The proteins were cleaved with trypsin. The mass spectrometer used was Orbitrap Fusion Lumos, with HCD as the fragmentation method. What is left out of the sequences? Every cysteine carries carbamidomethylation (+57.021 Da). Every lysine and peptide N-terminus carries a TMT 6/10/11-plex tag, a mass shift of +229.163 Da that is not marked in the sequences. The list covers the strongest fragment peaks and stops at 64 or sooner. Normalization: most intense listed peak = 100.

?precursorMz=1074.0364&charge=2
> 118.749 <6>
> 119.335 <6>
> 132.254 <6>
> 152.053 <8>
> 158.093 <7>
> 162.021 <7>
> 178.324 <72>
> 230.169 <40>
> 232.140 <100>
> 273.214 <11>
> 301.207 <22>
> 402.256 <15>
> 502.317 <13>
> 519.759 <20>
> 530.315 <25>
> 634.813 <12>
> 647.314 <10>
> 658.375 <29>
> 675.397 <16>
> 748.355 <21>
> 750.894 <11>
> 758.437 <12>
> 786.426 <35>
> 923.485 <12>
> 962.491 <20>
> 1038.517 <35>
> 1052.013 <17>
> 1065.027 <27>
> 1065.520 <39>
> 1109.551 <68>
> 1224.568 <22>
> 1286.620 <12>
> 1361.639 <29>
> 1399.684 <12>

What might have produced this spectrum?
ATQQQHDFTLTQTADGR
Certainty: confident

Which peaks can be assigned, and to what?
232.14 [y2], 1109.55 [y10], 230.17 [cleaved tag], 1065.52 [p-NH3(2+)], 786.43 [b5], 1038.52 [b7], 658.38 [b4], 1361.64 [y12], 1065.03 [p-H2O(2+)], 530.32 [b3], 301.21 [b1], 1224.57 [y11], 748.36 [y7], 962.49 [y9], 402.26 [b2], 502.32 [a3], 1286.62 [b9], 758.44 [a5], 634.81 [b9-H2O(2+)], 923.49 [b6], 273.21 [a1], 750.89 [b11(2+)], 647.31 [y6], 158.09 [y1-NH3]

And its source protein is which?
DNA-dependent protein kinase catalytic subunit (PRKDC, P78527), residues 2637 to 2653.